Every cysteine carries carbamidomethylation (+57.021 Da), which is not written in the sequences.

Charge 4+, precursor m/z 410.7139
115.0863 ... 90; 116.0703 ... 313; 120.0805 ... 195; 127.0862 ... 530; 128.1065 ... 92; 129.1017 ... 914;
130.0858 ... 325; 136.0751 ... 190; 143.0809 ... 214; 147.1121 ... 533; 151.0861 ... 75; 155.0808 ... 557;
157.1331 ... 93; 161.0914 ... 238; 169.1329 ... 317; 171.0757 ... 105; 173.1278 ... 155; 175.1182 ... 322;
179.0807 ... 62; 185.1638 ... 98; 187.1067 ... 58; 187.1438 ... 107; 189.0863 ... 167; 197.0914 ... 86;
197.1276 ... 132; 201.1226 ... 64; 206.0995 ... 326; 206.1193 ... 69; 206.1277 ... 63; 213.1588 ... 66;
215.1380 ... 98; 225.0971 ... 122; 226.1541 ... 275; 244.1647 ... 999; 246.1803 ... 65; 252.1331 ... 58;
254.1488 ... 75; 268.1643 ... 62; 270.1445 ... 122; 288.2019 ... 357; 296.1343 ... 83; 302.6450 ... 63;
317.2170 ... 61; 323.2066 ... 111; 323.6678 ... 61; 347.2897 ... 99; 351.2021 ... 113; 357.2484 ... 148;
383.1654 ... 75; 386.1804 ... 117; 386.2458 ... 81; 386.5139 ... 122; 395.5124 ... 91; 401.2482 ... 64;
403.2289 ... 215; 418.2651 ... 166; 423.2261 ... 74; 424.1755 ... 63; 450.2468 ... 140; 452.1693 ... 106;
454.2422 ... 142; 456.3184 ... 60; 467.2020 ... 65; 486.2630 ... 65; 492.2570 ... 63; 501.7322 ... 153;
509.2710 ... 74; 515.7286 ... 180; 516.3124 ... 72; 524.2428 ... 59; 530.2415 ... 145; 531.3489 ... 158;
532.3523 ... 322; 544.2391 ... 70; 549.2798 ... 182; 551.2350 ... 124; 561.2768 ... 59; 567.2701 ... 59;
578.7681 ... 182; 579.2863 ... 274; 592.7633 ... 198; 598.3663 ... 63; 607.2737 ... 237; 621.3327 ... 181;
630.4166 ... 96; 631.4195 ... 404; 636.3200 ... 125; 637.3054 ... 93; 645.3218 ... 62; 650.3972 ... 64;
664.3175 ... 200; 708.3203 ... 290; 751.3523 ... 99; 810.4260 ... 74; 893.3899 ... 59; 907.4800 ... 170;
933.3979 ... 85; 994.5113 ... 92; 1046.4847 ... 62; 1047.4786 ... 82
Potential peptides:
  PGPVSAHSPCGHVLPK | very strong
Modifications: only the fixed ones
Mass error: -2.2 ppm
Share of listed intensity explained: 42%
Cleavages seen: 12 of 15
Order not shown by the fragments: P1-G2, S5-A6, G11-H12
Ion assignments: 127.0862 is a2; 129.1017 is y1-H2O; 130.0858 is y1-NH3; 147.1121 is y1; 155.0808 is b2; 226.1541 is y2-H2O; 244.1647 is y2; 252.1331 is b3; 254.1488 is int(GPV); 296.1343 is int(SAH); 323.2066 is a4; 323.6678 is b7++; 351.2021 is b4; 357.2484 is y3; 383.1654 is int(SAHS); 395.5124 is b12+++; 452.1693 is int(PCGH); 454.2422 is y8++; 456.3184 is y4; 492.2570 is int(PVSAH); 509.2710 is b6; 551.2350 is int(PCGHV); 579.2863 is int(PVSAHS); 592.7633 is b12++; 636.3200 is y12-H2O++; 645.3218 is y12++; 650.3972 is y6; 664.3175 is int(PCGHVL); 810.4260 is y7; 907.4800 is y8; 994.5113 is y9

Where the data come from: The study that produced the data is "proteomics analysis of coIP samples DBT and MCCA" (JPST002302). Sample: Mus musculus. Recorded for this sample: genotype: wild type; treatment: anti-MCCA antibody pull-down. Digested with trypsin. Peptides were fragmented with HCD and the spectra were recorded on Q Exactive.